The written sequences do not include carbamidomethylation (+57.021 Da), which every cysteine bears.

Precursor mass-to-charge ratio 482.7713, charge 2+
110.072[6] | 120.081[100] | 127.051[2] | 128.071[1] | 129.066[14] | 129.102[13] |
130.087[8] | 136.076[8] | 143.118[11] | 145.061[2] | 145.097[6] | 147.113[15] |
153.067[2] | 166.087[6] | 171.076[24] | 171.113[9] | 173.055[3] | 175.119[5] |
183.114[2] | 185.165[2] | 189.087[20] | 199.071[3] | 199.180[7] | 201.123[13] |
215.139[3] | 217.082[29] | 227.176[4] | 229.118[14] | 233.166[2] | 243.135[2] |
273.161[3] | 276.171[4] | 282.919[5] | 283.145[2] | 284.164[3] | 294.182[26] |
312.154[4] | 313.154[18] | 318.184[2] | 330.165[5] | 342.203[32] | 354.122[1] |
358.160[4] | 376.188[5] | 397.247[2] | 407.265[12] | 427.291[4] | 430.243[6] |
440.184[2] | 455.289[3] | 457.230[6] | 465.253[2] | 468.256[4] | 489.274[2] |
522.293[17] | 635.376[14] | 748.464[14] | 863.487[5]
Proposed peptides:
1. TDLIDLFK, probability 50%
2. TDLLDLFK, probability 50%
Matched peaks (first sequence): 120.08 = imm(F), 129.10 = y1-H2O, 130.09 = y1-NH3, 147.11 = y1, 189.09 = a2, 199.07 = b2-H2O, 199.18 = internal-LI-CO, 201.12 = internal-DL-CO, 217.08 = b2, 227.18 = internal-LI, 229.12 = internal-DL, 276.17 = y2-H2O, 294.18 = y2, 312.15 = b3-H2O, 330.17 = b3, 342.20 = internal-DLI, 376.19 = internal-DLF, 407.27 = y3, 455.29 = internal-LIDL, 457.23 = internal-DLID, 489.27 = internal-IDLF, 522.29 = y4, 635.38 = y5, 748.46 = y6, 863.49 = y7

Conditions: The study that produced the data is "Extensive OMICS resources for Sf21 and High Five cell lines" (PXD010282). The study covers Spodoptera frugiperda and Trichoplusia ni. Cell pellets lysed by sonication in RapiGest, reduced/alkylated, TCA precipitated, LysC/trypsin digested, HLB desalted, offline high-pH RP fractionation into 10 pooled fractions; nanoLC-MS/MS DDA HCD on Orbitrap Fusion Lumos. Sample conditions: strain: Sf21; material: cells; extract: tryptic peptides, high pH reversed-phase prefractionated; method: MaxQuant Andromeda peak list, HCD FTMS. Enzyme: trypsin. Multiply charged fragments may be listed at their singly charged m/z, since the data were charge-deconvoluted.